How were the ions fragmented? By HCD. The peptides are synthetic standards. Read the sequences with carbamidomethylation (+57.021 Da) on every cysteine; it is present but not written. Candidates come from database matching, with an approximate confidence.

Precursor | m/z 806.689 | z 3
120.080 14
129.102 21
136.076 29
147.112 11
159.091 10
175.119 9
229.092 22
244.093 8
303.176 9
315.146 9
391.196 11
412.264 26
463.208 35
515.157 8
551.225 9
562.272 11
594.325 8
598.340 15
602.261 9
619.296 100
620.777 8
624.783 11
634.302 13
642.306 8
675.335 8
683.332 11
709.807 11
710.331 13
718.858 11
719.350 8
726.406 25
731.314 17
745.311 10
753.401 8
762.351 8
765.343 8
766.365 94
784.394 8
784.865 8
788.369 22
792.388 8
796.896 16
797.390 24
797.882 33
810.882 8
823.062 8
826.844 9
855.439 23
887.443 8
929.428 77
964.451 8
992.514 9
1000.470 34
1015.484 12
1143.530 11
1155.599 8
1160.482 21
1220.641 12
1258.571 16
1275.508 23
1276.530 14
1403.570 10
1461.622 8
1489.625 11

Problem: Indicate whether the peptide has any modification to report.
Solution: No, none.

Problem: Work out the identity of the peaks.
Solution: 175.12 [y1 +R] | 303.18 [y2 +Q] | 463.21 [y3 +C] | 562.27 [y4 +V] | 619.30 [y5 +G] | 766.37 [y6 +F] | 929.43 [y7 +Y] | 1000.47 [y8 +A] | 1160.48 [y9 +C] | 1275.51 [y10 +D] | 1403.57 [y11 +Q] | 412.26 [b4] | 598.34 [b5 +W] | 726.41 [b6 +Q] | 855.44 [b7 +E] | 1015.48 [b8 +C] | 1143.53 [b9 +Q] | 1258.57 [b10 +D] | 709.81 [b11++ +C] | 1489.63 [b12 +A] | 745.31 [b12++] | 826.84 [b13++ +Y] | 602.26 [y5-NH3] | 620.78 [b10-H2O++] | 1461.62 [a12] | 244.09 [internal-QD] | 315.15 [internal-WQ] | 120.08 [immonium F] | 136.08 [immonium Y] | 159.09 [immonium W]

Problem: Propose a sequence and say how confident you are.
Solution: ARAIWQECQDCAYFGVCQR
Posterior probability: 99%

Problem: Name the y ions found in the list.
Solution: y1, y2, y3, y4, y5, y6, y7, y8, y9, y10 and y11.